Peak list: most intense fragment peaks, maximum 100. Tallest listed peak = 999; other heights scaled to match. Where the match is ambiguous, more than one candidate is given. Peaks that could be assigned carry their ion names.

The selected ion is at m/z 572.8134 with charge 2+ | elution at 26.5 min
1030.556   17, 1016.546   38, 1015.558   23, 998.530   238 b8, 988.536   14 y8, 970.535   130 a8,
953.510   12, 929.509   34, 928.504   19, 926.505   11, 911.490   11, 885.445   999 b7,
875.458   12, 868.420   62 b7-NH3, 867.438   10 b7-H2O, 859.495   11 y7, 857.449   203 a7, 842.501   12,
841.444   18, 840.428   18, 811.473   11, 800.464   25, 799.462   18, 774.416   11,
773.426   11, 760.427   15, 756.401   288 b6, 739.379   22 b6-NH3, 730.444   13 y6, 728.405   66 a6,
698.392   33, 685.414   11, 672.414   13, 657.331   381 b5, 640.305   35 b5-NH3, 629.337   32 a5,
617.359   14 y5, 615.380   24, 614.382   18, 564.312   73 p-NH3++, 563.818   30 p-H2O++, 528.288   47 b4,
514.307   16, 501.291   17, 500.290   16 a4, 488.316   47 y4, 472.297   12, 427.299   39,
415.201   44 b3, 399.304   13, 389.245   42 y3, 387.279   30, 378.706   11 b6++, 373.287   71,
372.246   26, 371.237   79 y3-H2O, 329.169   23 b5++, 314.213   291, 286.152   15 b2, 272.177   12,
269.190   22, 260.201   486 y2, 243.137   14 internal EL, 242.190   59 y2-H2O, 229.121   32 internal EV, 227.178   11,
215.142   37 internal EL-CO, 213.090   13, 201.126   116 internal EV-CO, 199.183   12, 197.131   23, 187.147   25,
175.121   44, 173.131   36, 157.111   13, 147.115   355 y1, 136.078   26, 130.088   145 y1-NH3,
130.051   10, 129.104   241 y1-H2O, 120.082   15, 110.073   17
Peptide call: REELEVELK
Confidence: 99%
Modifications: none
Molecular formula: C49H85N13O18
Calculated mass: 1143.6136 Da
Matched intensity: 79%
Bond coverage: 8 of 8
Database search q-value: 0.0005
Source protein: Pinin, isoform B (Pnn, A8JQW3)
Location: 261-269
Order not shown by the fragments: none

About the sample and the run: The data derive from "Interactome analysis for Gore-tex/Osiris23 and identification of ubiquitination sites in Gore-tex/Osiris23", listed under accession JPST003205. This sample is of Drosophila melanogaster origin. Protease used: trypsin.